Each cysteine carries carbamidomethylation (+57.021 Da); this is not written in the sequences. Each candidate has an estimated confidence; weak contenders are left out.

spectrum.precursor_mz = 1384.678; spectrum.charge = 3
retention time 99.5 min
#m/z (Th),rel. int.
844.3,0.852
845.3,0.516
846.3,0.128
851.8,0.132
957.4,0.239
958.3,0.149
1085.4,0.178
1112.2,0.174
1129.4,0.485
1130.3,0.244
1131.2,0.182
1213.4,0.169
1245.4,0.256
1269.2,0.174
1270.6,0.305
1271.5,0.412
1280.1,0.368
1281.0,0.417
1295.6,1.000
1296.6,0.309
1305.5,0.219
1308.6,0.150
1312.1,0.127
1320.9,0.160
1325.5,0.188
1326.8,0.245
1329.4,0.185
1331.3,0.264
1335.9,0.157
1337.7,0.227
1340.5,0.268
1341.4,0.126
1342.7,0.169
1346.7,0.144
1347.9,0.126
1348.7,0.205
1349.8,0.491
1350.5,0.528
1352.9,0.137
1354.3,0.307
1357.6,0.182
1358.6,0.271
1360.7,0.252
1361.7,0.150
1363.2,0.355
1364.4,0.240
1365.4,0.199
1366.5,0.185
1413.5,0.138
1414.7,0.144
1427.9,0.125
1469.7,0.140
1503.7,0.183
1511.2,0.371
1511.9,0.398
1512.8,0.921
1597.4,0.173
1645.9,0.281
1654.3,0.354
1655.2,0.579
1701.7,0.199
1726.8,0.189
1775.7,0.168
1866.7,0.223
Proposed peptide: NNIEMVEEGISTCENLQDFLLSSNSLQQLPETIGSLK via the M+1 peak (confidence 0.90)
PTMs: only the fixed ones | Elemental formula: C176H288N46O65S2 | Theoretical neutral mass: 4150.0086 Da | Measured neutral mass: 4151.012 Da (M+1 peak)
Peak assignments:
844.3  y8
845.3  y8+i
1129.4  b10
1511.9  y27^2
1654.3  b29^2
1360.7  b24-18^2
1326.8  y12
1130.3  b10+i
957.4  y9
1337.7  y24^2
1701.7  y16
1085.4  y10
1269.2  b22^2
1213.4  y11
1775.7  y32^2
1308.6  y12-18
958.3  y9+i
1469.7  b26^2
1413.5  y13 or b25^2

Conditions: The protein sample was treated with trypsin for digestion. Fragmentation was done with CID. Expect fragment mass errors of up to 0.5 m/z.